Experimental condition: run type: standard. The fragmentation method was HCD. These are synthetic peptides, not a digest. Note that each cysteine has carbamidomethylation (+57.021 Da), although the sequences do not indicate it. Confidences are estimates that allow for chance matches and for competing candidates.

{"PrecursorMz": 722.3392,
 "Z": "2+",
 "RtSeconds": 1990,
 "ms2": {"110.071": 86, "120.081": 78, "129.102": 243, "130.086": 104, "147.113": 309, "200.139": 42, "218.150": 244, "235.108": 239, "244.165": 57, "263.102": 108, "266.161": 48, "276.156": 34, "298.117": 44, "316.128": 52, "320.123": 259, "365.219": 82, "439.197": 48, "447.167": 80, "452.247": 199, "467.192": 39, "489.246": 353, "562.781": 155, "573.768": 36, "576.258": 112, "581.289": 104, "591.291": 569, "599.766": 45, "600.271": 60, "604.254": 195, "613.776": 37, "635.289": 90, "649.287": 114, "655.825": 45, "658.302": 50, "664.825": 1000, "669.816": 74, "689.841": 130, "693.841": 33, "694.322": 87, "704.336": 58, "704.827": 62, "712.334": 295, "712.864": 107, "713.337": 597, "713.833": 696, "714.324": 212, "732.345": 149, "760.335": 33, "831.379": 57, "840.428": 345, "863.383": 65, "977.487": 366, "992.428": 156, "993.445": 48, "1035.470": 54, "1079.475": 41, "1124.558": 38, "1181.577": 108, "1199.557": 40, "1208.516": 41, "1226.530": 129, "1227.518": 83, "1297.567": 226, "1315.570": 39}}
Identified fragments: 110.071 = imm(H); 120.081 = imm(F); 129.102 = y1-H2O; 130.086 = y1-NH3; 147.113 = y1; 200.139 = y2-H2O; 218.150 = y2; 235.108 = a2; 263.102 = b2; 266.161 = internal-HK; 320.123 = b3; 365.219 = y3; 439.197 = a4; 452.247 = y4; 467.192 = b4; 489.246 = y8++; 562.781 = y9++; 576.258 = a5; 581.289 = y5; 591.291 = y10++; 604.254 = b5; 613.776 = b10++; 649.287 = b11++; 655.825 = y11-H2O++; 664.825 = y11++; 694.322 = y6-H2O; 712.334 = y6; 713.337 = parent-H2O++; 713.833 = parent-NH3++; 732.345 = b6; 840.428 = y7; 863.383 = b7; 977.487 = y8; 992.428 = b8; 1124.558 = y9; 1181.577 = y10; 1208.516 = b10-H2O; 1226.530 = b10; 1297.567 = b11
Proposed sequence: DFGFHKMESFAK
Confidence: very strong
Calculated monoisotopic mass: 1442.6653 Da
Precursor error: -1.0 ppm
Explained intensity: 83%
Bond coverage: 11 of 11
Stretches of unproven order: none